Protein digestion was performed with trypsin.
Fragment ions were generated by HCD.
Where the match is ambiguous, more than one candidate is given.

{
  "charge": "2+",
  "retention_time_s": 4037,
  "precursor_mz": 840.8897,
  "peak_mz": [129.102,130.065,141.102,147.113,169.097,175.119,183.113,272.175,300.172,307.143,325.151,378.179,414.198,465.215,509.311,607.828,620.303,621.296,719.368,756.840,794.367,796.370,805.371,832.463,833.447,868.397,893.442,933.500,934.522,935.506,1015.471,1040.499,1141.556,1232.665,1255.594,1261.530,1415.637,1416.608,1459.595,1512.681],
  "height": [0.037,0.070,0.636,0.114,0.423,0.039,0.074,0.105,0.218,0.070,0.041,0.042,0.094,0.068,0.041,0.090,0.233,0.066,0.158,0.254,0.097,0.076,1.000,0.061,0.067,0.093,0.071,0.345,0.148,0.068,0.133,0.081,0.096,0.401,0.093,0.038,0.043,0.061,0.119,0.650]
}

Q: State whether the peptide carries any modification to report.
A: Yes. The peptide carries the following: carbamidomethylation on C4 and carbamidomethylation on C14.

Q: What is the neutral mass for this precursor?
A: The calculation (m/z − 1.00728) × 2 returns 1679.765 Da.

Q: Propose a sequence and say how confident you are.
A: APPC(cam)NTFVDLTSAC(cam)K (99%)

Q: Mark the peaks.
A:
mz,ion
805.371,y14(2+)
1512.681,y13
141.102,a2
169.097,b2
756.840,y13(2+)
147.113,y1
794.367,y7
1141.556,y10
1255.594,y11
1040.499,y9
796.370,y14-H2O(2+)
893.442,y8
307.143,y2
465.215,y4
1415.637,y12
378.179,y3
129.102,y1-H2O

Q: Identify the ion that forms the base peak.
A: Assignment for m/z 805.371: y14(2+), i.e. the last 14 residues (PPCNTFVDLTSACK), charge 2+.

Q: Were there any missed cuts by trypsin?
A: No site was missed.